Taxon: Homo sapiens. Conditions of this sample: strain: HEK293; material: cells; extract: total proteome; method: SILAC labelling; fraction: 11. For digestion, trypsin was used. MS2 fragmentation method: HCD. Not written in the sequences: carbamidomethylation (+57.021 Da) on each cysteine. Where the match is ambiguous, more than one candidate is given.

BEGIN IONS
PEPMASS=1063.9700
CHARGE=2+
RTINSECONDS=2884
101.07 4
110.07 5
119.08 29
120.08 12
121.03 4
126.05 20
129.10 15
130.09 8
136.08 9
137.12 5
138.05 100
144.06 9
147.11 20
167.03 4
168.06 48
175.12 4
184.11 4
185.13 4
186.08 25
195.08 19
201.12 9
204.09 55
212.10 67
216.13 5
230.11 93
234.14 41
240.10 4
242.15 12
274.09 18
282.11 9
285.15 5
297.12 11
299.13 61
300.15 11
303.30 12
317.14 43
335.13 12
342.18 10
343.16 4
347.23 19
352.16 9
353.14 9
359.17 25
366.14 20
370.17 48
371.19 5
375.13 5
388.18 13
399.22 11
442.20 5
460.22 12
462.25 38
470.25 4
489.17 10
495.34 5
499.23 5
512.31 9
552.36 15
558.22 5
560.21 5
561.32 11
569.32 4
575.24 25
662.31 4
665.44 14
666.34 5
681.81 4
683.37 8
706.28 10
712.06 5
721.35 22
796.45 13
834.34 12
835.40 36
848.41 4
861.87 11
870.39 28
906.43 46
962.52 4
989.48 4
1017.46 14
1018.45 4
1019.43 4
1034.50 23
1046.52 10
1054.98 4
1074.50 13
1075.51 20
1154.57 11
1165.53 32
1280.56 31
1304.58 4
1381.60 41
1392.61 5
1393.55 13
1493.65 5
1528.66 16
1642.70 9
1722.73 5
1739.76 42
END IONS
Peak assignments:
101.07 Q immonium
120.08 F immonium
129.10 y1-H2O
130.09 y1-NH3
147.11 y1
201.12 internal IS
212.10 b2-H2O
216.13 y2-H2O
230.11 b2
234.14 y2
299.13 b3-H2O
317.14 b3
347.23 y3
359.17 internal PNF
370.17 b4-H2O
375.13 internal DMQ
388.18 b4
460.22 internal PNFT
462.25 y4
489.17 internal NCVD
561.32 y5
575.24 internal PNFTD
706.28 internal PNFTDM
721.35 y6
835.40 y7
861.87 y15-NH3^2
870.39 y15^2
906.43 y8
1017.46 y9-NH3
1034.50 y9
1165.53 y10
1280.56 y11
1381.60 y12
1528.66 y13
1642.70 y14
1722.73 y15-NH3
1739.76 y15
Candidate sequences:
#1 TQSAPNFTDMQANCVDISK (0.99)
Modifications: only the fixed ones
Backbone bonds with an ion: 17 of 18
Species: Homo sapiens
Neutral mass: 2125.925 Da